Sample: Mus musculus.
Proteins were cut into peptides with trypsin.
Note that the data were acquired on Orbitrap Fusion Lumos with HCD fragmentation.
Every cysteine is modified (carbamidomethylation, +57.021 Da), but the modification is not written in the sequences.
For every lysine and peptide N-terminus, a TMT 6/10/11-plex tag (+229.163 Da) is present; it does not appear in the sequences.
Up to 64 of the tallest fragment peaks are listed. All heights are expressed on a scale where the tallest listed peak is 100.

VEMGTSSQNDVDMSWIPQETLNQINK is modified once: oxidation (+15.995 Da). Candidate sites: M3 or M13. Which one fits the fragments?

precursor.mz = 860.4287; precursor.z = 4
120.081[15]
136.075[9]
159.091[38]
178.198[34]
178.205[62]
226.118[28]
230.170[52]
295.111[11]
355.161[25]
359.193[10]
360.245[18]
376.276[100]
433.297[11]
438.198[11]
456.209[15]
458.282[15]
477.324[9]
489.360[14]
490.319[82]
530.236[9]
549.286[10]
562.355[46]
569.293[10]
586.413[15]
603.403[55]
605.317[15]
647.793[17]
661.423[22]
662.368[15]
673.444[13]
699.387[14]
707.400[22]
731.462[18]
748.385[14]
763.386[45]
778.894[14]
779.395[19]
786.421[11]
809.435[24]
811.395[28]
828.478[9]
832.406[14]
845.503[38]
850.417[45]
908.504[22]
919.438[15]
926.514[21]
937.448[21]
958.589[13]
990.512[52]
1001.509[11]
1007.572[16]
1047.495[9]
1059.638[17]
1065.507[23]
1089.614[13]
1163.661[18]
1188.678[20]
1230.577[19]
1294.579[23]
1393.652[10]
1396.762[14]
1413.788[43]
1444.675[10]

The modification is located at M3, i.e. VEM[Oxidation]GTSSQNDVDMSWIPQETLNQINK. b5 at 763.386, b6 at 850.417 and b10 at 1294.579 will fit M3 but will not fit M13.

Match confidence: 0.99
Peak assignments: {"159.091": "imm. W", "226.118": "int. PQ", "230.170": "tag ion", "355.161": "int. PQE", "376.276": "y1", "456.209": "int. PQET", "458.282": "b2", "490.319": "y2", "569.293": "int. PQETL", "603.403": "y3", "605.317": "b3", "699.387": "b5-CH4SO", "707.400": "y10++", "731.462": "y4", "763.386": "b5", "786.421": "b6-CH4SO", "828.478": "y5-NH3", "832.406": "b6-H2O", "845.503": "y5", "850.417": "b6", "919.438": "b7-H2O", "937.448": "b7", "958.589": "y6", "1001.509": "b8-CH4SO", "1047.495": "b8-H2O", "1059.638": "y7", "1065.507": "b8", "1188.678": "y8", "1230.577": "b10-CH4SO", "1294.579": "b10", "1393.652": "b11", "1396.762": "y10-NH3", "1413.788": "y10", "1444.675": "b12-CH4SO"}